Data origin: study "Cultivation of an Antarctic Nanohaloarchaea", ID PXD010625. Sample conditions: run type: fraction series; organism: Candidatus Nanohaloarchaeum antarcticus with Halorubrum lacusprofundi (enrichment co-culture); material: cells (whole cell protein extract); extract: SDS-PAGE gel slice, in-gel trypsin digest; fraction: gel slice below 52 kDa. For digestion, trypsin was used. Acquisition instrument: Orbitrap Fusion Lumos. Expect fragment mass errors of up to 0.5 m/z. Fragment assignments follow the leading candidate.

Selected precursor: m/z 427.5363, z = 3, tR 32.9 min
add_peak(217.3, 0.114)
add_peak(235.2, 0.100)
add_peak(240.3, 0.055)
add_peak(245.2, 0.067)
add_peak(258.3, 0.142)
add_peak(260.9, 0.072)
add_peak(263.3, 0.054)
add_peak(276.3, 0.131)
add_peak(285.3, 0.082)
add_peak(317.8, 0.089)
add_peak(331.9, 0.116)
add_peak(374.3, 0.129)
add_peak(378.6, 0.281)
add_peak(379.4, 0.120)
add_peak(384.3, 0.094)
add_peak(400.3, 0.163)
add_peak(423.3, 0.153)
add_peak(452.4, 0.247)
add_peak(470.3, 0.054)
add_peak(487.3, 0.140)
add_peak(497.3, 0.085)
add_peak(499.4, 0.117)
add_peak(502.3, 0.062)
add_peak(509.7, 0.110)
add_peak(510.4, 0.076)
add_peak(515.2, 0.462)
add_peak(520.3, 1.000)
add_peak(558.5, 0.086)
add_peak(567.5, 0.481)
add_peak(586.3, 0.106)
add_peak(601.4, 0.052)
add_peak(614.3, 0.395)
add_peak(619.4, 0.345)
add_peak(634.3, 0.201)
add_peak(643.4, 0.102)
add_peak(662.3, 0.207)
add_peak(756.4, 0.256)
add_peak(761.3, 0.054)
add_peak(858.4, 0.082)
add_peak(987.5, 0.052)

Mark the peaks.
* 235.2 = a2
* 245.2 = b2-H2O
* 258.3 = y2-H2O
* 260.9 = y4++
* 276.3 = y2
* 331.9 = b5++
* 378.6 = y6++ or y9+++
* 423.3 = y3
* 452.4 = y7++
* 497.3 = a4
* 502.3 = y4-H2O
* 509.7 = y8++
* 520.3 = y4
* 567.5 = y9++
* 601.4 = y5-H2O
* 619.4 = y5
* 662.3 = b5
* 756.4 = y6
* 761.3 = b6
* 858.4 = b7
* 987.5 = b8-H2O

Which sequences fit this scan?
FDDFHVPFEK
Probability: 99%
Could also be: none